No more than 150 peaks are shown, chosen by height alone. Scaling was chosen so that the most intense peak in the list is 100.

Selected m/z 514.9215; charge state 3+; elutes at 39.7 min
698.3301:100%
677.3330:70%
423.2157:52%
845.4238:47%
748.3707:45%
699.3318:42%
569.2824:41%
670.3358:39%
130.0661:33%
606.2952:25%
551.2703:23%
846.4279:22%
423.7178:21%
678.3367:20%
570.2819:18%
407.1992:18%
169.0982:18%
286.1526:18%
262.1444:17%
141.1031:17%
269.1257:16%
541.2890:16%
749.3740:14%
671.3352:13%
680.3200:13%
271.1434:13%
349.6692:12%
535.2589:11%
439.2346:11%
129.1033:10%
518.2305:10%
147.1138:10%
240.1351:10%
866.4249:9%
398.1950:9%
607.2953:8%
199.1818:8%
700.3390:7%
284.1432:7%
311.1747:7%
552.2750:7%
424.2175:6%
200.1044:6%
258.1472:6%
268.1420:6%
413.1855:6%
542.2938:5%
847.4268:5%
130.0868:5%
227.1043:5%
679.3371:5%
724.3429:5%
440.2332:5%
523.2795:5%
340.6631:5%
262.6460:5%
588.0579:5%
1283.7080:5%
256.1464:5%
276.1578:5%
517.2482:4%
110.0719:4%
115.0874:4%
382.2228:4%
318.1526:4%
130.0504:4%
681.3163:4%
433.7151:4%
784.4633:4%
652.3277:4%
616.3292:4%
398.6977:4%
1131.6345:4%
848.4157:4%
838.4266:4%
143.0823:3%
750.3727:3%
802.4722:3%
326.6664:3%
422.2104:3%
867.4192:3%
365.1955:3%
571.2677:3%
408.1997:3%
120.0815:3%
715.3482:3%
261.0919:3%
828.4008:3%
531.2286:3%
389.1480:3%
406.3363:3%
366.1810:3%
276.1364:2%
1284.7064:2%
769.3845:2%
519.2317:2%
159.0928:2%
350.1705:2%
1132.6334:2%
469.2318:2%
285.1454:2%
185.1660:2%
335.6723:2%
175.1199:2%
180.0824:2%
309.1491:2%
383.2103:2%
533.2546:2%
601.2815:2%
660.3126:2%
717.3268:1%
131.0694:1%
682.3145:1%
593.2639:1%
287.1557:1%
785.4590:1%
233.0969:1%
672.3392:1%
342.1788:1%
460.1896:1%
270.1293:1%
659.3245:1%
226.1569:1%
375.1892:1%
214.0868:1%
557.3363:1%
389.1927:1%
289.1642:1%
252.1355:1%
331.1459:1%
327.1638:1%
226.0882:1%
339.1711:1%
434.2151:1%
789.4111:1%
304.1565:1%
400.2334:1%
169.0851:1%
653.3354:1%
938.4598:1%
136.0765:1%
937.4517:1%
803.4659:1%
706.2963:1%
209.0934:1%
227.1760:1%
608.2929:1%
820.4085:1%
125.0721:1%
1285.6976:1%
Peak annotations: 147.1138 [y1], 276.1578 [y2], 407.1992 [y3], 535.2589 [y4], 606.2952 [y5], 677.3330 [y6], 339.1711 [y6++], 748.3707 [y7], 845.4238 [y8], 423.2157 [y8++], 286.1526 [b2], 383.2103 [b3], 569.2824 [b4], 698.3301 [b5], 349.6692 [b5++], 398.1950 [b6++], 866.4249 [b7], 433.7151 [b7++], 937.4517 [b8], 469.2318 [b8++], 129.1033 [y1-H2O], 130.0868 [y1-NH3], 258.1472 [y2-H2O], 517.2482 [y4-H2O], 518.2305 [y4-NH3], 659.3245 [y6-H2O], 660.3126 [y6-NH3], 828.4008 [y8-NH3], 268.1420 [b2-H2O], 269.1257 [b2-NH3], 365.1955 [b3-H2O], 366.1810 [b3-NH3], 551.2703 [b4-H2O], 680.3200 [b5-H2O], 340.6631 [b5-H2O++], 848.4157 [b7-H2O], 541.2890 [a4], 670.3358 [a5], 838.4266 [a7], 115.0874 [int AA-CO], 141.1031 [int PA-CO], 143.0823 [int AA], 169.0982 [int PA], 200.1044 [int AQ], 209.0934 [int EP-H2O], 227.1043 [int EP], 233.0969 [int ME-CO], 240.1351 [int PAA], 256.1464 [int PW-CO], 261.0919 [int ME], 271.1434 [int AAQ], 284.1432 [int PW], 311.1747 [int PAAA], 331.1459 [int AQM], 342.1788 [int AAAQ], 413.1855 [int PWE], 439.2346 [int PAAAQ], 460.1896 [int AQME], 159.0928 [imm W], 270.1293 [b2-NH3 iso1], 285.1454 [int PW iso1], 287.1557 [b2 iso1], 350.1705 [b5++ iso1], 398.6977 [b6++ iso1], 408.1997 [y3 iso1], 423.7178 [y8++ iso1], 424.2175 [y8++ iso2], 434.2151 [b7++ iso1], 519.2317 [y4-NH3 iso1], 542.2938 [a4 iso1], 552.2750 [b4-H2O iso1], 570.2819 [b4 iso1], 607.2953 [y5 iso1], 608.2929 [y5 iso2], 671.3352 [a5 iso1], 672.3392 [a5 iso2], 678.3367 [y6 iso1], 679.3371 [y6 iso2], 699.3318 [b5 iso1], 700.3390 [b5 iso2], 749.3740 [y7 iso1], 750.3727 [y7 iso2], 846.4279 [y8 iso1], 847.4268 [y8 iso2], 938.4598 [b8 iso1]
Likeliest peptide: ERPWEPAAAQMEK
Conf.: 99%
Elemental formula: C67H103N19O21S
Matched intensity: 83%

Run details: The sample under study is from Homo sapiens. Enzymatic digestion was performed using trypsin. The data were collected using HCD fragmentation.